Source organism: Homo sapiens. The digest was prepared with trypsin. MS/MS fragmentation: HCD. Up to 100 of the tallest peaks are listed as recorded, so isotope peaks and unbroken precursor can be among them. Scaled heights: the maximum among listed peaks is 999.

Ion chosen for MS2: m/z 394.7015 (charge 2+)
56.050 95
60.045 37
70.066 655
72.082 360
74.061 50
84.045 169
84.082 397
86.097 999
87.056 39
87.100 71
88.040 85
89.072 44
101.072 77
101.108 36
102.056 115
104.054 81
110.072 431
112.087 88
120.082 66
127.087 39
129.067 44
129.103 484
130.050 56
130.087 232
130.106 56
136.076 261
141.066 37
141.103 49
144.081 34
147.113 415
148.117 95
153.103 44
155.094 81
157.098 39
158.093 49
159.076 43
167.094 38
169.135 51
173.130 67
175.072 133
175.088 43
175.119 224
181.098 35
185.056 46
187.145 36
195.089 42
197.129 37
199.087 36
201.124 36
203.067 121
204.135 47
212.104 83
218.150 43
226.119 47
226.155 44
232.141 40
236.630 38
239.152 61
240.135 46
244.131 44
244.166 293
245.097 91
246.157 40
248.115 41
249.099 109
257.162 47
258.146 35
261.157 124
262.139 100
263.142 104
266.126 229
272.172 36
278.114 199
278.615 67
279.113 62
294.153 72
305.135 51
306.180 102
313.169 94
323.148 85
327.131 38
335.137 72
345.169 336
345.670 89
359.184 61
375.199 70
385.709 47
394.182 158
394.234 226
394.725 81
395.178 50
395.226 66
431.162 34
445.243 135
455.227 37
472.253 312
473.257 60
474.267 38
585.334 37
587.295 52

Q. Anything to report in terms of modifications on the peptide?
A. Yes. Present: oxidation on M3.

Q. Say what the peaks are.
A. 70.066 = P immonium, 129.103 = y1-18, 147.113 = y1, 84.082 = K-17 immonium, 72.082 = V immonium, 345.169 = y6^2, 130.087 = y1-17, 445.243 = y4, 261.157 = y2, 148.117 = y1 iso1, 313.169 = y6-64^2, 345.670 = y6^2 iso1, 104.054 = M immonium, 130.106 = y1-18 iso1, 169.135 = a2, 244.131 = y2-17, 87.056 = N immonium, 197.129 = b2, 60.045 = S immonium, 101.108 = K immonium

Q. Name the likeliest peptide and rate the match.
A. VPM[Oxidation]PSNK
Conf.: good
Not ruled out: DSLPNNK via the M+1 peak (speculative)

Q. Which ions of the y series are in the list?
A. y1, y2, y4 and y6.

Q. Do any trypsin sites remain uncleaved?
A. No missed sites.

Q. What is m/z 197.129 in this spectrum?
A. The ion b2 accounts for m/z 197.129: the first 2 residues (VP), charge 1+.